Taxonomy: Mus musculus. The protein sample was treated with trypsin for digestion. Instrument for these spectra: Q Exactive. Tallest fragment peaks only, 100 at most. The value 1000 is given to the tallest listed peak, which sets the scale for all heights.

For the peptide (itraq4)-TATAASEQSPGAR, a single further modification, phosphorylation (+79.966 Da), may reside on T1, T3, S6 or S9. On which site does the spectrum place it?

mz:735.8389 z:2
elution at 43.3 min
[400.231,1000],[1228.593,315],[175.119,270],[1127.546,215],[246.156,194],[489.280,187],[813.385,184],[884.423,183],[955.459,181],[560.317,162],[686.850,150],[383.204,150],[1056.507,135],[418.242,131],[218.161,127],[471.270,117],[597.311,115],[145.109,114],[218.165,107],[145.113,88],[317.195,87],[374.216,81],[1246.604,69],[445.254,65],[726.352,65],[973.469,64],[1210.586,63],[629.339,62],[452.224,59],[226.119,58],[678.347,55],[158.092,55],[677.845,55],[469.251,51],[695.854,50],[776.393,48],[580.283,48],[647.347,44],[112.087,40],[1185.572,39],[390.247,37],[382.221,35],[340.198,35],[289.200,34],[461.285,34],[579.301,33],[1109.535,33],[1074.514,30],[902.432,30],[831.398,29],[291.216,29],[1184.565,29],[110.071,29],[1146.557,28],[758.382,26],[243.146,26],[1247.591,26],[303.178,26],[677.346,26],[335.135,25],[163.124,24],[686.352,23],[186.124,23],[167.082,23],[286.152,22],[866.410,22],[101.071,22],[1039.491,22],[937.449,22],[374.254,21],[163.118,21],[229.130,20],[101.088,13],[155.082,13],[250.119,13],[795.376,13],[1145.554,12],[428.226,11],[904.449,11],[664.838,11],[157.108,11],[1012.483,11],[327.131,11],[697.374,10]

b6 at 647.347, b7 at 776.393 and b8 at 904.449: consistent with S9, not with S6. Modification at S9 explains b3 at 418.242, b4 at 489.280 and b5 at 560.317; modification at T3 does not. Fits S9, not T1: b3 at 418.242, b4 at 489.280 and b5 at 560.317. The site is S9, that is, (itraq4)-TATAASEQS(ph)PGAR.

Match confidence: firm
Fragment assignments:
101.071 → imm Q
112.087 → imm R-NH3
145.109 → intact tag
155.082 → internal PG
157.108 → y1-H2O
158.092 → y1-NH3
175.119 → y1
218.161 → a1
226.119 → internal PGA
229.130 → y2-NH3
246.156 → b1
286.152 → y3-NH3
289.200 → a2
303.178 → y3
317.195 → b2
382.221 → y4-H2O
383.204 → y4-NH3
390.247 → a3
400.231 → y4
418.242 → b3
461.285 → a4
469.251 → y5-H3PO4
471.270 → b4-H2O
489.280 → b4
560.317 → b5
597.311 → y6-H3PO4
629.339 → b6-H2O
647.347 → b6
686.850 → precursor-H3PO4^2
726.352 → y7-H3PO4
758.382 → b7-H2O
776.393 → b7
813.385 → y8-H3PO4
884.423 → y9-H3PO4
904.449 → b8
955.459 → y10-H3PO4
973.469 → b9-H3PO4
1056.507 → y11-H3PO4
1127.546 → b11-H3PO4